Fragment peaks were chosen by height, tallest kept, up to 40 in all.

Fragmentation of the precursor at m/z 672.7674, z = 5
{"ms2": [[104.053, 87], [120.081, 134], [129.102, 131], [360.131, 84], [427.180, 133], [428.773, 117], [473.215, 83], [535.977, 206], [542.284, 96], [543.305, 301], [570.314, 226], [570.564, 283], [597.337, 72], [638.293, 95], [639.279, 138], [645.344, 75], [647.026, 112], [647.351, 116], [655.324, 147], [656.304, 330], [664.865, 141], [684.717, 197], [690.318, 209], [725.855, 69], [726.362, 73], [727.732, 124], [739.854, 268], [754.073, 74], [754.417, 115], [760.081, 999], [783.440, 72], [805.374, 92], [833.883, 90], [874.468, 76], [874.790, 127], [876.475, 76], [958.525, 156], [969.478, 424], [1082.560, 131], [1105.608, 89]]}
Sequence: TRWVPVDDLPELAFDHRDIIDLALERVR - fairly confident, 90%
Modified residues: none; Mass error: +6.5 ppm; Bond coverage: 9 of 27; From protein: NUDIX hydrolase (Amuc_0278, B2UMR4); Taxon: Akkermansia muciniphila; Order not fixed by the main ion series: T1-V4, P5-V6, A13-D15, H16-D21, L22-R28
Ions assigned: Imm-F (120.081), int PVDD (427.180), y7 2+ (428.773), y13 3+ (535.977), b4 (543.305), y16 3+ (647.026), y17 3+ (684.717), y18 3+ (727.732), y19 3+ (760.081), y22 3+ (874.468), b8 (969.478), b9 (1082.560)

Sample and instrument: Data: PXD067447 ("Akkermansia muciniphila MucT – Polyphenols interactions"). Sample organism: Akkermansia muciniphila ATCC BAA-835. Sample details: strain: MucT (ATCC BAA-835); material: cells; medium: basal medium; treatment: vehicle control; time: 21 h. Enzyme used for proteolysis: trypsin. The fragmentation method was HCD, and the measurements were made on Orbitrap Exploris 480.